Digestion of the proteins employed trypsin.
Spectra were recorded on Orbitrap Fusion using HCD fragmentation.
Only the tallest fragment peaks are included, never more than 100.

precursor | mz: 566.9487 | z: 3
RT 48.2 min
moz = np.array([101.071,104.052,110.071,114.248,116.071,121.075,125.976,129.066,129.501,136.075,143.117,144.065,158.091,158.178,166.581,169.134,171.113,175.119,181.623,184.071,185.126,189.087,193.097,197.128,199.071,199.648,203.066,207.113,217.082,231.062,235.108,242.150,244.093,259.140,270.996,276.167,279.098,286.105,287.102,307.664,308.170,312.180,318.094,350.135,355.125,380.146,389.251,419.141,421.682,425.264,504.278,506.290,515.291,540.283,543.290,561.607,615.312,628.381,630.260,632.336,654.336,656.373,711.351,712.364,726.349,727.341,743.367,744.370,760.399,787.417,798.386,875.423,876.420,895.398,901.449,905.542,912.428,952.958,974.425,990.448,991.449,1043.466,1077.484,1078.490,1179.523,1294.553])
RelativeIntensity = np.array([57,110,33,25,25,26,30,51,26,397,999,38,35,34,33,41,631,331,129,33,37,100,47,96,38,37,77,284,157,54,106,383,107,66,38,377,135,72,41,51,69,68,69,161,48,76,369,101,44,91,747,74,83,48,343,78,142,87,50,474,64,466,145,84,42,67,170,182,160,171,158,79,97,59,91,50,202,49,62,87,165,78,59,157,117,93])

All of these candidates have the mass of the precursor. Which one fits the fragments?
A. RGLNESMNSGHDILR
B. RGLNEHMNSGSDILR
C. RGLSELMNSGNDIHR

Choose C, RGLSELMNSGNDIHR. b and y ions with a match: 2 for A, 2 for B and 14 for C.

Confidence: secure, 99%
Ion assignments: 175.119 y1; 312.180 y2; 425.264 y3; 540.283 y4; 654.336 y5; 711.351 y6; 798.386 y7; 912.428 y8; 1043.466 y9; 743.367 y13++; 543.290 b5; 656.373 b6; 787.417 b7; 901.449 b8; 158.091 y1-NH3; 895.398 y8-NH3; 515.291 a5; 628.381 a6; 104.052 immonium M; 110.071 immonium H
Probable second peptide in the scan: GLAYDTSDDQQDITR/3 at m/z 566.59, with 171.113 b2; 242.150 b3; 276.167 y2; 389.251 y3; 504.278 y4; 632.336 y5; 760.399 y6; 875.423 y7; 990.448 y8; 1077.484 y9